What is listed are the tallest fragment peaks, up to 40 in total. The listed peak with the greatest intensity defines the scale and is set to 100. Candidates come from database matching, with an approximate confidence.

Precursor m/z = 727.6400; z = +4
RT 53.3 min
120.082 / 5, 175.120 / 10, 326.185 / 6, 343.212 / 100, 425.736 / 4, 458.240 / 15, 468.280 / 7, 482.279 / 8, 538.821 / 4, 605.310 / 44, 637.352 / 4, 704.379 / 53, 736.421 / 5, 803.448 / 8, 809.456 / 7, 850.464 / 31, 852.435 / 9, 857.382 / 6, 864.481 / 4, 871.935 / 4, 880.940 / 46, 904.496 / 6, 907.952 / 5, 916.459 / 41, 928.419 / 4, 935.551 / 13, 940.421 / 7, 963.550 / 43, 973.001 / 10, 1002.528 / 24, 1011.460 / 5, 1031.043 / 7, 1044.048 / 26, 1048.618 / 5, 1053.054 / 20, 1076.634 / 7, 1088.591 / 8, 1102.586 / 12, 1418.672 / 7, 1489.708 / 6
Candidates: {"GRFYLVGGLLAGGAREPSSDTVVFDPAR": "high, 99%"}
Modified residues: none
Chemical formula: C130H203N37O39
Precursor error: +9.3 ppm
Matched intensity: 89%
From protein: Kelch domain-containing protein 9 (KLHDC9, Q8NEP7)
Location: 38-65
Protein's organism: Homo sapiens
Neutral mass: 2906.531 Da
Order not shown by the fragments: G1-L5, G13-E16, P17-D20, P26-A27
Marked peaks: y1 175.120, y3 343.212, y4 458.240, y5 605.310, y6 704.379, y7 803.448, y8 904.496, y16 2+ 852.435, y17 2+ 880.940, y18 2+ 916.459, y19 2+ 973.001, b5 637.352, b6 736.421, b8 850.464, b8 2+ 425.736, b9 963.550, b9 2+ 482.279, b10 1076.634, b10 2+ 538.821, b16 2+ 809.456, b20 2+ 1002.528, b21 2+ 1053.054, b22 2+ 1102.586, y3-NH3 326.185, y17-H2O 2+ 871.935, y18-NH3 2+ 907.952, b21-H2O 2+ 1044.048, a9 935.551, Imm-F 120.082

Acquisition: The sample was obtained from Homo sapiens. The proteins were cleaved with trypsin. Acquired with HCD fragmentation.